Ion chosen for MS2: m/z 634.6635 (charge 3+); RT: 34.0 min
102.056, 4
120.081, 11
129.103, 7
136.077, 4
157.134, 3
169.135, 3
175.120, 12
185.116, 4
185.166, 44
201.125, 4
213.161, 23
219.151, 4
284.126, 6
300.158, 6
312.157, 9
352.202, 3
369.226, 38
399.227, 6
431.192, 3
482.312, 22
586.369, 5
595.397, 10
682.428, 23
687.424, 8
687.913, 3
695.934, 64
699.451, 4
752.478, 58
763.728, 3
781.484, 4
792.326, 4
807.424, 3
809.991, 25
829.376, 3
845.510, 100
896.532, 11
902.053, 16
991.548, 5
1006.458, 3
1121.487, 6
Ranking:
#1 GPEFSYEPVDVSLIPPR (99%)
Modified residues: none; Formula: C88H132N20O27; Explained intensity: 30%; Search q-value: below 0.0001; Species: Acididesulfobacillus acetoxydans; Precursor neutral mass: 1900.969 Da
Fragment annotation:
102.056, 4 [imm(E)]
120.081, 11 [imm(F)]
129.103, 7 [none]
136.077, 4 [imm(Y)]
157.134, 3 [none]
169.135, 3 [none]
175.120, 12 [y1]
185.116, 4 [y3(2+)]
185.166, 44 [none]
201.125, 4 [none]
213.161, 23 [none]
219.151, 4 [none]
284.126, 6 [b3]
300.158, 6 [none]
312.157, 9 [internal PVD]
352.202, 3 [y3-NH3]
369.226, 38 [y3]
399.227, 6 [none]
431.192, 3 [b4]
482.312, 22 [y4]
586.369, 5 [none]
595.397, 10 [y5]
682.428, 23 [y6]
687.424, 8 [none]
687.913, 3 [none]
695.934, 64 [none]
699.451, 4 [none]
752.478, 58 [none]
763.728, 3 [none]
781.484, 4 [none]
792.326, 4 [b7-H2O]
807.424, 3 [none]
809.991, 25 [none]
829.376, 3 [none]
845.510, 100 [none]
896.532, 11 [y8]
902.053, 16 [none]
991.548, 5 [none]
1006.458, 3 [b9]
1121.487, 6 [b10]

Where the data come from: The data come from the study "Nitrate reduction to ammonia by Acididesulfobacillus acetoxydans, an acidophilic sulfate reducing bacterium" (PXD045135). This sample is of Acididesulfobacillus acetoxydans origin. Recorded for this sample: strain: DSM 29876; material: cells; medium: anoxic basal medium with glycerol and yeast extract; time: mid-exponential phase; treatment: nitrate as electron acceptor (20 mM nitrate). The proteins were cleaved with trypsin. The instrument was Orbitrap Exploris 480, and the fragmentation method was HCD.